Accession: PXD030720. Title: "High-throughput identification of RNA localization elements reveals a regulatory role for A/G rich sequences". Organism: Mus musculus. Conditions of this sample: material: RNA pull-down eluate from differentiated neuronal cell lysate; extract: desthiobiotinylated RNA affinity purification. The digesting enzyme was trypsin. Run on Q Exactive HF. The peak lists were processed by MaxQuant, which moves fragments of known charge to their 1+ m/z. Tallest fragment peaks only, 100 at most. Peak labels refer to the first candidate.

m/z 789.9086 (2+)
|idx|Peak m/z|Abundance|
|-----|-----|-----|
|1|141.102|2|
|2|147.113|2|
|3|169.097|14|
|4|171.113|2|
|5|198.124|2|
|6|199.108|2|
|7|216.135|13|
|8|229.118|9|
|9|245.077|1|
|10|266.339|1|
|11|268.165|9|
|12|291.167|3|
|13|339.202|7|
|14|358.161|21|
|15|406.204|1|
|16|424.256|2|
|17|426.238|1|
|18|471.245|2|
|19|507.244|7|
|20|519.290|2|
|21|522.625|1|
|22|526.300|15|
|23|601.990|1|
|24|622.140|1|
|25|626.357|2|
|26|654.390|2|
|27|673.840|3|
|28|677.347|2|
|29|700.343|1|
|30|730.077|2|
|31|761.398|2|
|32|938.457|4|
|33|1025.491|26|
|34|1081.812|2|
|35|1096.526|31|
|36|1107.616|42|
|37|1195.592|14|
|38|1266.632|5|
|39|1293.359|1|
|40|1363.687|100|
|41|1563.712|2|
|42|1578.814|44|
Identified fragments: 147.113 (y1) | 291.167 (y3) | 507.244 (y5) | 677.347 (y7) | 938.457 (y9) | 1025.491 (y10) | 1096.526 (y11) | 1195.592 (y12) | 1266.632 (y13) | 1363.687 (y14) | 216.135 (b2) | 673.840 (y14-NH3²⁺) | 198.124 (b2-H2O) | 199.108 (b2-NH3) | 471.245 (b10-H2O²⁺) | 1578.814 (precursor) | 141.102 (internal PA-CO) | 169.097 (internal PA) | 171.113 (internal AV) | 268.165 (internal PAV) | 339.202 (internal PAVA) | 426.238 (internal PAVAS)
ID: SKPAVASFNGLSEGSK
Reliability: 0.99
Modifications: none; Elemental formula: C68H111N19O24; Calculated monoisotopic mass: 1577.8049 Da; Precursor mass error: -1.4 ppm; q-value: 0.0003; Taxon: Mus musculus